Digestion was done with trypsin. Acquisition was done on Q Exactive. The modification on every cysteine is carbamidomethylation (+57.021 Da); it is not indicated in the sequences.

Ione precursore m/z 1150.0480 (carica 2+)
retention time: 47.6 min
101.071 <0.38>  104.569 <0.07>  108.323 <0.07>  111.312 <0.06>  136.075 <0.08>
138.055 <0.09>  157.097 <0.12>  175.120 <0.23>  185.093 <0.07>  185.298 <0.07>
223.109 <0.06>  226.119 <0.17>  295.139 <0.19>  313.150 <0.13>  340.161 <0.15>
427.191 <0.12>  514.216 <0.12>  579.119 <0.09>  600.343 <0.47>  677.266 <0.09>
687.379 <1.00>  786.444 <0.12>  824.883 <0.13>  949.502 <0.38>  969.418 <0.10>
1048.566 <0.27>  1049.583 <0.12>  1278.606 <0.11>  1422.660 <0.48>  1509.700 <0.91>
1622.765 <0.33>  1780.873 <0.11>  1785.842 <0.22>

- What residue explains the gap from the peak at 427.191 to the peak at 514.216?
  The observed gap, 87.025, agrees with the residue mass of serine (S), 87.032.

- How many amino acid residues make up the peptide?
  A total of 21 residues.

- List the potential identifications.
  1) SPQNSYLSGSDDVYVSPSQIR | 99%

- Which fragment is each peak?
  y1 +R	175.120
y5	600.343
y6 +S	687.379
y7 +V	786.444
y8 +Y	949.502
y9 +V	1048.566
y11 +DD	1278.606
y13 +GS	1422.660
y14 +S	1509.700
y15 +L	1622.765
y16 +Y	1785.842
b2 +SP	185.093
b3 +Q	313.150
b4 +N	427.191
b5 +S	514.216
b3-H2O	295.139
a2	157.097
PQ internal	226.119
PQN internal	340.161
imm. Q	101.071
imm. Y	136.075

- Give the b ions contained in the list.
  b2, b3, b4 and b5.

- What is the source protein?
  Transcription termination factor Rho (rho, S6A8L5, Treponema pedis), residues 175 to 195.

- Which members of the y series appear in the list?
  y1, y5, y6, y7, y8, y9, y11, y13, y14, y15 and y16.

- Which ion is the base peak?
  The peak at m/z 687.379 is y6: the last 6 residues (SPSQIR), charge 1+.